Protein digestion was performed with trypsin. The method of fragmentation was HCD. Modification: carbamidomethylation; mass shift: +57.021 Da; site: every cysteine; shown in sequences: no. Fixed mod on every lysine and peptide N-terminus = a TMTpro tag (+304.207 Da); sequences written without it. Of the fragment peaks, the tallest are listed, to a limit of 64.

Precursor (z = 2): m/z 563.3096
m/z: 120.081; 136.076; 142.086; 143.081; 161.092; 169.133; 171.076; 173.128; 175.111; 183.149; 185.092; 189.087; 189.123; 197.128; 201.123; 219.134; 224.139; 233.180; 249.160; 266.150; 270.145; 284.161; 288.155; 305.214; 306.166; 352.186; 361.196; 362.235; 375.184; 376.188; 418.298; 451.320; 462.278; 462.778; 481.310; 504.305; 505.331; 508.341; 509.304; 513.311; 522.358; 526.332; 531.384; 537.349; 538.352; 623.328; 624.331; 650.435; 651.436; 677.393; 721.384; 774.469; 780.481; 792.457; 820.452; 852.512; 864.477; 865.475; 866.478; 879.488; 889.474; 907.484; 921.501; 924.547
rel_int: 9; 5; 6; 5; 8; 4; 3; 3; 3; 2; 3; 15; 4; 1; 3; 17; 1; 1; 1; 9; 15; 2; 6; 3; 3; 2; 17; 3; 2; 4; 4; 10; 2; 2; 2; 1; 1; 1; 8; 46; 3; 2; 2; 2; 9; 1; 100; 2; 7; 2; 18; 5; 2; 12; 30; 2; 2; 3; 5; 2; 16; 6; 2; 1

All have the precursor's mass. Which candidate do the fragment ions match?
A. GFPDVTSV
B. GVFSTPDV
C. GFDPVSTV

Answer: C
Matched ions (b and y): 6 for A, 1 for B and 8 for C.

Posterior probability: 99%
What each peak is:
ion	m/z
b3	624.331
b5	820.452
b4	721.384
y2	219.134
b6-H2O	889.474
int(ST)	189.087
a5	792.457
int(PVS-H2O)	266.150
immonium F	120.081
int(ST-CO)	161.092
b2	509.304
b6	907.484
y3-H2O	288.155
int(PV-CO)	169.133
y3	306.166
int(ST-H2O)	171.076
y2-H2O	201.123
b1	362.235
whole tag	305.214
int(PVS)	284.161
a2	481.310
a6	879.488
int(PV)	197.128